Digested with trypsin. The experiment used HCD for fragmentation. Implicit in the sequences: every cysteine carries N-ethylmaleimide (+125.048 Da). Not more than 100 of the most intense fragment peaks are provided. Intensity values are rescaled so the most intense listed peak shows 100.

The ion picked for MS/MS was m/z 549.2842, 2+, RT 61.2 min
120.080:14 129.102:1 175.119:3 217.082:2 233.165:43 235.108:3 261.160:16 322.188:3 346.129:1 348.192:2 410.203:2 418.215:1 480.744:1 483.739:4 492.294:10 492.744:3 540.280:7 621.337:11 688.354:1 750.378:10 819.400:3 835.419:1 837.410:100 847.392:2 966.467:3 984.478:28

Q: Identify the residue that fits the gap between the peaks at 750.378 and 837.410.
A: gap=87.032; residue=serine (S); residue mass=87.032

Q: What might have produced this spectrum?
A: IFSEEGIFR (near certain, 99%)

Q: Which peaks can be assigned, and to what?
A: y1 at 175.119, y2 at 322.188, y4 at 492.294, y5 at 621.337, y6 at 750.378, y7 at 837.410, y8 at 984.478, y8²⁺ at 492.744, b2 at 261.160, b3 at 348.192, y7-H2O at 819.400, y7-H2O²⁺ at 410.203, y8-H2O at 966.467, y8-H2O²⁺ at 483.739, a2 at 233.165, precursor-H2O²⁺ at 540.280, SE internal at 217.082, FS internal at 235.108, immonium F at 120.080

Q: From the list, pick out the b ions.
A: b2 and b3.

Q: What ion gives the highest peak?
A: The ion y7 accounts for m/z 837.410: the last 7 residues (SEEGIFR), charge 1+.

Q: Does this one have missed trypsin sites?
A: Missed sites: 0.